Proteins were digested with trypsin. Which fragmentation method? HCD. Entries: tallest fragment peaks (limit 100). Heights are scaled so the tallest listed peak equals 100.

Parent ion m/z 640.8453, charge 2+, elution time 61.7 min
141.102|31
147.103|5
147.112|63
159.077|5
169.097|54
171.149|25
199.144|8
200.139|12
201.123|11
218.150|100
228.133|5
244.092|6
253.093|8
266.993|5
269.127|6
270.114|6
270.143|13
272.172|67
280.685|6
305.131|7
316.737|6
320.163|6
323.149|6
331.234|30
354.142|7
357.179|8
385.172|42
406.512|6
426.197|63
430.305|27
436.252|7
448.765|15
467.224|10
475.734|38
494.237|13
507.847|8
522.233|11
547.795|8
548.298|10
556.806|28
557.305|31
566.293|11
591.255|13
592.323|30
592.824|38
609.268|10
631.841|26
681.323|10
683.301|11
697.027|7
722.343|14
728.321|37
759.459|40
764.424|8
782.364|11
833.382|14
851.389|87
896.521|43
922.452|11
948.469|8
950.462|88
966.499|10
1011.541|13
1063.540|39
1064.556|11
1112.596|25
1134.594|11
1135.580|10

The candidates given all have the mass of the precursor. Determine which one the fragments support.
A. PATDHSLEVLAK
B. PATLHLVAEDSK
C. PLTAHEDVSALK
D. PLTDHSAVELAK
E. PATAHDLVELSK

A
Totals of matched b and y ions: 24 for A, 8 for B, 6 for C, 9 for D and 8 for E.

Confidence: very strong, 99%
Fragment assignments: 141.102 (a2) | 147.112 (y1) | 169.097 (b2) | 200.139 (y2-18) | 201.123 (y2-17) | 218.150 (y2) | 253.093 (DH internal) | 270.143 (b3) | 305.131 (b6^2+) | 331.234 (y3) | 354.142 (TDH internal) | 357.179 (a4) | 385.172 (b4) | 426.197 (b8^2+) | 430.305 (y4) | 448.765 (y8^2+) | 467.224 (HSLE internal) | 475.734 (b9^2+) | 494.237 (a5) | 522.233 (b5) | 547.795 (y10-18^2+) | 548.298 (y10-17^2+) | 556.806 (y10^2+) | 557.305 (y10^2+ isotope) | 591.255 (b6-18) | 592.323 (y11^2+) | 592.824 (y11^2+ isotope) | 609.268 (b6) | 631.841 (precursor-18^2+) | 722.343 (b7) | 759.459 (y7) | 833.382 (b8-18) | 851.389 (b8) | 896.521 (y8) | 950.462 (b9) | 1011.541 (y9) | 1063.540 (b10) | 1112.596 (y10) | 1134.594 (b11)